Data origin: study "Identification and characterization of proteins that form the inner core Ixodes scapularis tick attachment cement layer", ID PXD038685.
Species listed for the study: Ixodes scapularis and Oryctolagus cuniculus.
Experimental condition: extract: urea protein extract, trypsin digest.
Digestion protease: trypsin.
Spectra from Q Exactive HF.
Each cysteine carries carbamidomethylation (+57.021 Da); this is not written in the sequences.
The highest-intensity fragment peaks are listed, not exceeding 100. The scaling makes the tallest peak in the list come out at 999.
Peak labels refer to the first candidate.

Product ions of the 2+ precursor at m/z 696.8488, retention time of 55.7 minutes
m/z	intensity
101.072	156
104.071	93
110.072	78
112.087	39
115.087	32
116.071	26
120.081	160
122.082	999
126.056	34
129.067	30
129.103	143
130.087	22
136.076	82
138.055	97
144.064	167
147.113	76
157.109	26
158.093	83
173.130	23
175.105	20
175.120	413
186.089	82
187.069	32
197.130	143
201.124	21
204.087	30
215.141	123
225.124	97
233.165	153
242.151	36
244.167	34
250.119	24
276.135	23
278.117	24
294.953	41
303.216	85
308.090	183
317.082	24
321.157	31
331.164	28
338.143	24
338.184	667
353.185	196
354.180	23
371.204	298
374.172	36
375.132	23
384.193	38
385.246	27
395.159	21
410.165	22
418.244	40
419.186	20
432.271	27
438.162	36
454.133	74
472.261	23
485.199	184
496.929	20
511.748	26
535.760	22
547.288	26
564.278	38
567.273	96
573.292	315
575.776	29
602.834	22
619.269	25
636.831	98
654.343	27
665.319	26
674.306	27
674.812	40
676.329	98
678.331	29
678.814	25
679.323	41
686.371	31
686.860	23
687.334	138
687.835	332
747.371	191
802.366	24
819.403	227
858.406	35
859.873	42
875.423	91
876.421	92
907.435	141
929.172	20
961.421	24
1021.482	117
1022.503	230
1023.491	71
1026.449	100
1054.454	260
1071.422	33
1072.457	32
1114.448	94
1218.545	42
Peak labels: y(1)+ +K (147.113), y(2)+ +R (303.216), y(3)+ +D (418.244), y(4)+ +E (547.288), y(5)+ +E (676.329), y(6)+ +A (747.371), y(7)+ +Q (875.423), y(8)+ +F (1022.503), y(8)++ (511.748), y(9)++ +Q (575.776), y(1)-H2O+ (129.103), y(1)-NH3+ (130.087), y(7)-NH3+ (858.406), y(9)-NH3++ (567.273), b(2)-H2O+ (225.124), b(3)-H2O+ (353.185), b(9)-H2O+ (1072.457), a(2)+ (215.141), prec-H2O++ (687.835), immonium Q (101.072), immonium R-NH3 (112.087), immonium F (120.081), y(7)+ M+1 (876.421)
Candidate: ELQFQAEEDRK, 99%
Mods: none
Elemental formula: C59H93N17O22
Monoisotopic mass: 1391.6681 Da
Error: +10.7 ppm
Share of listed intensity explained: 26%
Backbone bonds with an ion: 9 of 10
Observed mass: 1391.683 Da